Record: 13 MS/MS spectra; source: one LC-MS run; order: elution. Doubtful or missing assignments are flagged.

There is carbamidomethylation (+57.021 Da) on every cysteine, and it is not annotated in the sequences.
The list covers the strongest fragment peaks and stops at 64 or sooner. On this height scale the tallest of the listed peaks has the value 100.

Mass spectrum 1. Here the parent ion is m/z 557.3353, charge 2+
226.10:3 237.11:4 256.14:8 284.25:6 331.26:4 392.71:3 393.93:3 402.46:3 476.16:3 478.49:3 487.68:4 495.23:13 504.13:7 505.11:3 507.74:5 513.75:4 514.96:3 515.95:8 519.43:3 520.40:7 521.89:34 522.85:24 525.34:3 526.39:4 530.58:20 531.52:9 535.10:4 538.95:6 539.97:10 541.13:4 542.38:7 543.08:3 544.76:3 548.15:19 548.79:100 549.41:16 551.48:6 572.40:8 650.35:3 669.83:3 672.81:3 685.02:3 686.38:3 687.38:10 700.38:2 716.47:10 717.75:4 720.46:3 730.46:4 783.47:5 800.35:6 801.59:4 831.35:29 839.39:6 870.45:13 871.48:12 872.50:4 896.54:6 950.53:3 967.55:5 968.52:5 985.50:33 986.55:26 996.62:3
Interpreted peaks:
- 687.38: y7
- 800.35: y8 +L
- 521.89: y10^2 +LE
- 839.39: b8
- 896.54: b9 +G
- 967.55: b10 +A
- 783.47: y8-NH3
- 950.53: b10-NH3
- 548.15: p-H2O^2
Interpretation: ALELLGKNGAK
Certainty: fair, 80%
Competing matches: something else, speculative, 20%

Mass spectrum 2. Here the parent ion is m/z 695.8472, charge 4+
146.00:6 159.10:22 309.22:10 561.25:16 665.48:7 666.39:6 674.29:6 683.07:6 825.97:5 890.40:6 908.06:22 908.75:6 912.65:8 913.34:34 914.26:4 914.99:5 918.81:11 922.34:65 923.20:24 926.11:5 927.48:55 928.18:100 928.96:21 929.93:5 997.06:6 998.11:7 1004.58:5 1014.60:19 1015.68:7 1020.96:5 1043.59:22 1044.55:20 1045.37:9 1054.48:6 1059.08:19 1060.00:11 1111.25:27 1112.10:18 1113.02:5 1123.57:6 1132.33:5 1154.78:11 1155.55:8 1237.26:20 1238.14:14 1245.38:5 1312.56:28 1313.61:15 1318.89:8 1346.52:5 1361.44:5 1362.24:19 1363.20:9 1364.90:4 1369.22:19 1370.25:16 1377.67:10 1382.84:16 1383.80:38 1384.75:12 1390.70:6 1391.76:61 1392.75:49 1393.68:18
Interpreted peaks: none
Interpretation: no confident match

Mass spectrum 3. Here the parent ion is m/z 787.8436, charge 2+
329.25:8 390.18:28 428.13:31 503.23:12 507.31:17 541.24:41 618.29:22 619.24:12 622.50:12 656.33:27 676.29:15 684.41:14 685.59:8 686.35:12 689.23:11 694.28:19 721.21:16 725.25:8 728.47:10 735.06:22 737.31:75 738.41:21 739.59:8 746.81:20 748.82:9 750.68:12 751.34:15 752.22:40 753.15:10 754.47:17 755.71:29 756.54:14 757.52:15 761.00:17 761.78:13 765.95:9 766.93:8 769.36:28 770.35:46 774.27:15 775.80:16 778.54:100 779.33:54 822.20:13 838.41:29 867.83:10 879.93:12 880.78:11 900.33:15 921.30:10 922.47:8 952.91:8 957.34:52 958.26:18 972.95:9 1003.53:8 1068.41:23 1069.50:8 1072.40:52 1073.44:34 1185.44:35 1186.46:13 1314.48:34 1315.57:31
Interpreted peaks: none
Interpretation: not identified

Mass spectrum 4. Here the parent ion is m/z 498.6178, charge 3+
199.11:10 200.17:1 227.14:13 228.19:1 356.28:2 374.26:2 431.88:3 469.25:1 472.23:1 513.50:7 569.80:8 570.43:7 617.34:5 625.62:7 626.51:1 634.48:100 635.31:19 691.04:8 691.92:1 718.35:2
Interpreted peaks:
- 569.80: y10^2
- 634.48: y11^2 +E
- 691.04: y12^2 +I
- 227.14: b2 +LI
- 431.88: b7^2
- 199.11: a2
Interpretation: LIEQHKIDVEAAK
Certainty: fair, 80%
Competing matches: something else, speculative, 20%

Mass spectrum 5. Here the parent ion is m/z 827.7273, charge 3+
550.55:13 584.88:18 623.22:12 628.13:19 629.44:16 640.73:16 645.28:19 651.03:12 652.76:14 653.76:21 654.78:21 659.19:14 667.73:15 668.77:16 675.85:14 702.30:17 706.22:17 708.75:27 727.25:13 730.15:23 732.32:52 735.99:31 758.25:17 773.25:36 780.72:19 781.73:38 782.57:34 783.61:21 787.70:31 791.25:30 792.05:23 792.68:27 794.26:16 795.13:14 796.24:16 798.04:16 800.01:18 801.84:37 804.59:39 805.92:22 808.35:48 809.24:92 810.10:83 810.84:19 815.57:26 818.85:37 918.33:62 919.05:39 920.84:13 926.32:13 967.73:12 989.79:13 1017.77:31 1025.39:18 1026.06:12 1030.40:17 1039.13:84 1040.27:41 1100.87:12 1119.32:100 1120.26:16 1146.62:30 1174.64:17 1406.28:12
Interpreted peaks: none
Interpretation: no confident match

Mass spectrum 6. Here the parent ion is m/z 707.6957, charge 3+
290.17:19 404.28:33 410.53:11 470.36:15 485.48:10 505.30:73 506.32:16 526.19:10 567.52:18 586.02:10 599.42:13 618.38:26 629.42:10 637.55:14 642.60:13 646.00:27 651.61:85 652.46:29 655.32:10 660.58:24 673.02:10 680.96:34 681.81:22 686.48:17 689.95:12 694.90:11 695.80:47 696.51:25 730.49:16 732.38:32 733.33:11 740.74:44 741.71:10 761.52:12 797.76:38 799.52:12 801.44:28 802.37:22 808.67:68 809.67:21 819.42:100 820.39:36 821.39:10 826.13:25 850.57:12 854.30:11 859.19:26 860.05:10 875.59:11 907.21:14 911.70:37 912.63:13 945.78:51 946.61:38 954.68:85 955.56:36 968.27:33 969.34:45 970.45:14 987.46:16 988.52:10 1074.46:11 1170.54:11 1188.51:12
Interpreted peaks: none
Interpretation: unassigned

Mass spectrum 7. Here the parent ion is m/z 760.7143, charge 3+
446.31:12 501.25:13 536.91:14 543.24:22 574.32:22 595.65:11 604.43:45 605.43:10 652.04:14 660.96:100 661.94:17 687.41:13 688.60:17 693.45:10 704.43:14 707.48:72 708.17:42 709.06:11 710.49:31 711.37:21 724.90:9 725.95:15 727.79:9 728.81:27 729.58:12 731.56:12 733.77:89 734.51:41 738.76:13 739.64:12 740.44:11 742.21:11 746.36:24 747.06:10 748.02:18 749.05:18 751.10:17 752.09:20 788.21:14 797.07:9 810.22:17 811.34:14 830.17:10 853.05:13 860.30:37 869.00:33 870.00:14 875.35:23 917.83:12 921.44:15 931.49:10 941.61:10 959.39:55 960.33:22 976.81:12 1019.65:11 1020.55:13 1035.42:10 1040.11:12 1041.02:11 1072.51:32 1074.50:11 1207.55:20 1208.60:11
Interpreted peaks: none
Interpretation: not identified

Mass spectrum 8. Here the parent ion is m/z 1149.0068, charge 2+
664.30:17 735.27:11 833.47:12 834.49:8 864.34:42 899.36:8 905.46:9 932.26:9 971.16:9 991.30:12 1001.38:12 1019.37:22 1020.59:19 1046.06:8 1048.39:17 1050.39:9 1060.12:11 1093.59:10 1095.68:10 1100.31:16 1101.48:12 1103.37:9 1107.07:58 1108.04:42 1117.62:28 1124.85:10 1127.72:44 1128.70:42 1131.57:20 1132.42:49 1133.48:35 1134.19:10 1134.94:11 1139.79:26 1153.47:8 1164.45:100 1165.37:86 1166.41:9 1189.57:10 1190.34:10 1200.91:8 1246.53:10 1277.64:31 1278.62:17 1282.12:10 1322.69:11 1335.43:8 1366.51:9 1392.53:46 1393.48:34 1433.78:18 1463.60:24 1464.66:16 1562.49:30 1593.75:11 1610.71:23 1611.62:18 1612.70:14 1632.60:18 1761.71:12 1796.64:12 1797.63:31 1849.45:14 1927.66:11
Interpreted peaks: none
Interpretation: none found

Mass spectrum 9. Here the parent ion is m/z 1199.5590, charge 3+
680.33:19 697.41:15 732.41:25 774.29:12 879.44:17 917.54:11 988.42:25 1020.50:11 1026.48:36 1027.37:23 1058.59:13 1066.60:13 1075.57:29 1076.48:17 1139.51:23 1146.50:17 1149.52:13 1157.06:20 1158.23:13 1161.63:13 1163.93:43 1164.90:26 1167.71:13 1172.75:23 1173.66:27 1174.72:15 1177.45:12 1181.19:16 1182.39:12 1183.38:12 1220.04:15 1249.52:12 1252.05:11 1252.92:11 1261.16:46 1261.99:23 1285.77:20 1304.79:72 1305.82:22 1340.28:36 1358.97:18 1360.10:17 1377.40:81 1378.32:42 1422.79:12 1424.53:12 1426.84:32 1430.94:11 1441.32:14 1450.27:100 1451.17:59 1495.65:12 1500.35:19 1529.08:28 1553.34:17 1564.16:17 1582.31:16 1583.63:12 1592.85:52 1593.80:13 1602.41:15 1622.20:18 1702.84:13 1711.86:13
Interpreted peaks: none
Interpretation: no peptide assigned

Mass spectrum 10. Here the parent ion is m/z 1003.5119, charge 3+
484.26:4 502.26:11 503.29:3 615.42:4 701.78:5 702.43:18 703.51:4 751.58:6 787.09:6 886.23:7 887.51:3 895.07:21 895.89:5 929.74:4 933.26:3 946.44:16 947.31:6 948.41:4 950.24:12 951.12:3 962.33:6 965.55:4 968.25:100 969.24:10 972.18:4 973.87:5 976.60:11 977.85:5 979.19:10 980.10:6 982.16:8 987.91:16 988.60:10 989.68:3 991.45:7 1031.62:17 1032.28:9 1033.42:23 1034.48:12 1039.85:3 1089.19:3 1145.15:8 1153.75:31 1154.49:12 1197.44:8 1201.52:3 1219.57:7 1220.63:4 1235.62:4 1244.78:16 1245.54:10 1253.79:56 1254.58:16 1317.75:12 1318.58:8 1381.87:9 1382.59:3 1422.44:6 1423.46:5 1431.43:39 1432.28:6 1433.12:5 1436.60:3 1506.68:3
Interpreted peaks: none
Interpretation: unidentified

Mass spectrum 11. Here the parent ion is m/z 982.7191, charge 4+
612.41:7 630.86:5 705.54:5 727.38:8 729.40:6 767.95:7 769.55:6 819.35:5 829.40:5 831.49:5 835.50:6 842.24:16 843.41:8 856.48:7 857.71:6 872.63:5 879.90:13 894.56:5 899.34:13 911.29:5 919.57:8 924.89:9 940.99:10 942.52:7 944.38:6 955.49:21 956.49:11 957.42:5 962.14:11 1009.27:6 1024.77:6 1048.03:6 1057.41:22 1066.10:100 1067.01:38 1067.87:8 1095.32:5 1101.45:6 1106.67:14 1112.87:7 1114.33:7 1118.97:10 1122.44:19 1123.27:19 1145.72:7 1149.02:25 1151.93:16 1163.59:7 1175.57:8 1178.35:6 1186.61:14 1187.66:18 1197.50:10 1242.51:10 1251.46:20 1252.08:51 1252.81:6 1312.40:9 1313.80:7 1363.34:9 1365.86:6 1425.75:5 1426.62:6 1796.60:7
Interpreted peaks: none
Interpretation: unidentified

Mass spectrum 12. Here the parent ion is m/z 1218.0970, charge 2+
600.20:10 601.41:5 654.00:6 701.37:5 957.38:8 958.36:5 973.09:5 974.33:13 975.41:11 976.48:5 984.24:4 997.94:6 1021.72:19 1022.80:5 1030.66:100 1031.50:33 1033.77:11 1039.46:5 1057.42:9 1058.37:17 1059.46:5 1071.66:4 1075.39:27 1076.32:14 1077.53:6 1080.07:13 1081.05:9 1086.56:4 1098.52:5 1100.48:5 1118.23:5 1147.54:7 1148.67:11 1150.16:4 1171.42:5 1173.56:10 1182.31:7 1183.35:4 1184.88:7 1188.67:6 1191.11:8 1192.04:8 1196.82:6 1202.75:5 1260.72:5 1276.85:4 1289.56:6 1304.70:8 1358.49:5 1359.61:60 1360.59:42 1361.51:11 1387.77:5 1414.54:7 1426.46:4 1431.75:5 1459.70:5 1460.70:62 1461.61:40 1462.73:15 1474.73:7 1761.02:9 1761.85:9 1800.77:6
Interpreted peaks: none
Interpretation: not identified

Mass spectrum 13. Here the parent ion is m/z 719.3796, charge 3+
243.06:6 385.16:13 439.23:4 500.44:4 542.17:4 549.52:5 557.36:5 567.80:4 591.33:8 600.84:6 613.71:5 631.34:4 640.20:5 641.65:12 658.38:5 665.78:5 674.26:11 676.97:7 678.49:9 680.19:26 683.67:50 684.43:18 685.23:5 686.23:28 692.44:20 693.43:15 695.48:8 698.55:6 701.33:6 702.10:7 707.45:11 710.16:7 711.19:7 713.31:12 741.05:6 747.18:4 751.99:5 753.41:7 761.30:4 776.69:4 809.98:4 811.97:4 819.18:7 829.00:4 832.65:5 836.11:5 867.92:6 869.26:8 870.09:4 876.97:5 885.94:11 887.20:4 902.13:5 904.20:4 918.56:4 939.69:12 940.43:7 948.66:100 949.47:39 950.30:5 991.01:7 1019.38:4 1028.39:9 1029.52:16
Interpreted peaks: none
Interpretation: no confident match

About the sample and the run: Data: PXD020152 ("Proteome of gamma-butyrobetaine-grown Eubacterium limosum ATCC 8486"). The sample analysed here came from Eubacterium limosum. The sample: strain: ATCC 8486; genome: CP019962.1; material: cells; treatment: gamma-butyrobetaine as growth substrate; dose: 50 mM; medium: defined anaerobic low salt medium. enzyme=trypsin. MS/MS acquired on Orbitrap Fusion. MS2 resolution: low (0.5 m/z tolerance).